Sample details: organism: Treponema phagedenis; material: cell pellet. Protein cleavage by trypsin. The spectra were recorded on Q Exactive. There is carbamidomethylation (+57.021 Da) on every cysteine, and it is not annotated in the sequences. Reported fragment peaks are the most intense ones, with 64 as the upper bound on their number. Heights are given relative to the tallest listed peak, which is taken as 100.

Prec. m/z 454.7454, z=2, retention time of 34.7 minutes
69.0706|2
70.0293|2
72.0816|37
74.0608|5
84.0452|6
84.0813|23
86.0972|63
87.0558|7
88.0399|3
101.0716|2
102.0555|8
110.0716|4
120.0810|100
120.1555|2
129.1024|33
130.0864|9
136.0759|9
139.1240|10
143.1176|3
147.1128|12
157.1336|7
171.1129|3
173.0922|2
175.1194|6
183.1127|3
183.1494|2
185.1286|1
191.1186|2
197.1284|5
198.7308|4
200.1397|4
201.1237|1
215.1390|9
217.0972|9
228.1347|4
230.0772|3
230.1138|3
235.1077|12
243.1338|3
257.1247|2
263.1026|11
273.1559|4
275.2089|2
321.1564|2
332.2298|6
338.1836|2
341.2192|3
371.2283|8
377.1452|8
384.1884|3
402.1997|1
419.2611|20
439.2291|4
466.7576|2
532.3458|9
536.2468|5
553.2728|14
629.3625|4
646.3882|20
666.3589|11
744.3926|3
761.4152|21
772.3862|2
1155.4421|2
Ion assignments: 175.1194 is y1, 338.1836 is y2, 439.2291 is y3, 553.2728 is y4, 666.3589 is y5, 243.1338 is b2, 321.1564 is y2-NH3, 536.2468 is y4-NH3, 102.0555 is a1, 215.1390 is a2, 341.2192 is int(LLN), 74.0608 is imm. T, 84.0452 is imm. E-H2O, 86.0972 is imm. L/I, 87.0558 is imm. N, 136.0759 is imm. Y
Best match: ELLNTYR - likely, 70% or EILNTYR - long shot, 25%
Measured neutral mass: 907.476 Da